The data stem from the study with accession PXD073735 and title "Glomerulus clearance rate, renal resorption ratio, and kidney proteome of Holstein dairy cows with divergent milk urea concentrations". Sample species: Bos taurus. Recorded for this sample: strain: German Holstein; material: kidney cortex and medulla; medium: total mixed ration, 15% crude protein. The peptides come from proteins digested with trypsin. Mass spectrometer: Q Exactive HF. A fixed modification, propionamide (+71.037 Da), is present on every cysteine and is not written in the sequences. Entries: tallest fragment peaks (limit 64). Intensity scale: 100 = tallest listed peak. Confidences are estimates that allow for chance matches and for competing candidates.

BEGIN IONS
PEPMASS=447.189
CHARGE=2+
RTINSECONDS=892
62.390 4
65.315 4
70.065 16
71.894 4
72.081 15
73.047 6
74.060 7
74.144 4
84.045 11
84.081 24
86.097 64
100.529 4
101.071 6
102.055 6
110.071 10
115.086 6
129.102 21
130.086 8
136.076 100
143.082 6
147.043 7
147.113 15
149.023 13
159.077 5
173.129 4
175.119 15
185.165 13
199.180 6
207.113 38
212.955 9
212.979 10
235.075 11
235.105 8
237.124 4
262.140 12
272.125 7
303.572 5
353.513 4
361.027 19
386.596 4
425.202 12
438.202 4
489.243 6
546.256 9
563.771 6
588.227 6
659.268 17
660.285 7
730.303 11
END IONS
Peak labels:
- 147.11: y1 +K
- 262.14: y2 +D
- 425.20: y3 +Y
- 588.23: y4 +M[Dioxidation]
- 659.27: y5 +A
- 730.30: y6 +A
- 235.11: b2 +YA
- 129.10: y1-H2O
- 130.09: y1-NH3
- 207.11: a2
- 84.08: imm(K-NH3)
- 136.08: imm(Y)
Rank 1: YAAM[Dioxidation]YDK
Conf.: high, 90%
Competing matches: none
Mods: dioxidation on M4 | Calculated mass: 892.3637 Da | Intensity explained: 44% | Bond coverage: 6 of 6 | Source protein: NAD(P)H dehydrogenase [quinone] 1 (NQO1, A0AAA9TJ11) | Precursor neutral mass: 892.363 Da